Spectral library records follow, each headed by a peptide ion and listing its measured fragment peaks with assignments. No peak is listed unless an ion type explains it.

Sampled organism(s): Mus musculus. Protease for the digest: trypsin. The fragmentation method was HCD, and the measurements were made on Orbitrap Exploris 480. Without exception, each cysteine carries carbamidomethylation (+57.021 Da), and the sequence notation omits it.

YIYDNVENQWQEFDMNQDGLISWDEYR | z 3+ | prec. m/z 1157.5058
120.081;8 immonium F
136.075;12 immonium Y
159.092;12 immonium W
175.119;10 y1
243.110;4 internal-NQ
249.160;14 a2
277.156;9 b2
315.148;3 internal-QW
338.182;11 y2
467.225;11 y3
492.210;5 internal-YDNV
555.248;4 b4
582.253;17 y4
751.324;8 b6-NH3
768.338;34 y5
855.364;100 y6
880.370;4 b7-NH3
897.394;7 b7
968.448;44 y7
1011.444;4 b8
1081.539;4 y8
1121.513;3 y9-NH3
1122.492;7 b9-NH3
1138.557;27 y9
1253.577;27 y10
1308.573;7 b10-NH3
1325.569;9 b10
1364.611;4 y11-NH3
1381.648;8 y11
1453.641;4 b11
1454.636;5 b11 13C
1495.689;14 y12
1565.685;4 b12-NH3
1626.723;6 y13
1741.757;7 y14
1888.813;3 y15
Certainty: 0.99

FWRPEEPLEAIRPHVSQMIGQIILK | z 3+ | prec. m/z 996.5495
110.071;19 immonium H
120.081;56 immonium F
129.103;58 y1-H2O
130.087;29 y1-NH3
147.113;84 y1
260.197;100 y2
299.172;18 internal-IGQ
373.280;50 y3
486.367;20 y4
490.254;50 b3
671.448;25 y6
716.365;18 b5
762.900;38 b12²⁺
902.543;22 y16²⁺
929.495;32 b15²⁺
1037.019;31 b17²⁺
1102.564;45 b18²⁺
1136.651;19 y20²⁺
1159.116;50 b19²⁺
1184.588;40 b9
1187.602;53 b20²⁺
1249.701;55 y22²⁺
1251.650;98 b21²⁺
1299.655;17 b22-NH3²⁺
1308.193;84 b22²⁺
1364.715;85 b23²⁺
1421.274;34 b24²⁺
Certainty: 0.99

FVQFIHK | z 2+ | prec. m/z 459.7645
110.071;18 immonium H
120.081;100 immonium F
129.102;19 y1-H2O
130.086;11 y1-NH3
147.113;21 y1
219.150;84 a2
223.155;1 internal-IH-CO
228.135;3 internal-VQ
247.145;15 b2
251.152;4 internal-IH
266.162;13 y2-H2O
276.135;3 internal-QF
284.172;33 y2
328.183;7 y5-NH3²⁺
336.696;2 y5²⁺
375.203;7 b3
386.231;6 y6²⁺
389.218;3 internal-QFI
397.258;6 y3
398.219;3 internal-FIH
544.324;14 y4
655.360;29 y5-NH3
672.383;42 y5
771.456;13 y6
Certainty: 0.99

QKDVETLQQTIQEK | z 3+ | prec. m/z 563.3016
120.081;25 b2-H2O²⁺
129.102;100 y1-H2O
130.086;20 y1-NH3
147.112;59 y1
258.145;21 y2-H2O
276.157;17 y2
404.211;23 y3
428.731;27 y7-H2O²⁺
471.252;14 b4
517.291;17 y4
536.285;14 y9-NH3²⁺
600.299;16 b5
601.311;24 y5-NH3
618.347;55 y5
683.336;41 b6-H2O
684.323;23 b6-NH3
701.351;42 b6
728.391;19 y6-H2O
729.378;37 y6-NH3
746.408;51 y6
796.425;16 b7-H2O
814.417;22 b7
857.444;41 y7-NH3
874.465;32 y7
Certainty: 0.99

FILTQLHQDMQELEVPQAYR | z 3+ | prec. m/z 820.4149
110.071;6 immonium H
120.081;31 immonium F
136.076;20 immonium Y
169.134;12 internal-VP-CO
175.119;10 y1
197.129;34 internal-VP
215.141;5 internal-LT
233.165;50 a2
243.135;9 internal-EL
261.160;30 b2
317.669;16 y5²⁺
537.288;6 y4
617.312;5 y5-NH3
634.331;100 y5
733.399;24 y6
733.864;6 b12-H2O²⁺
734.371;9 b12-H2O²⁺ 13C
742.872;26 b12²⁺
790.392;6 b13-H2O²⁺
862.444;49 y7
958.511;6 y8-NH3
975.519;20 y8
1043.513;9 y17²⁺
1091.532;8 y18-NH3²⁺
1100.044;18 y18²⁺
1104.571;14 y9
1227.639;9 b10
1232.642;6 y10
1355.697;6 b11
Certainty: 0.90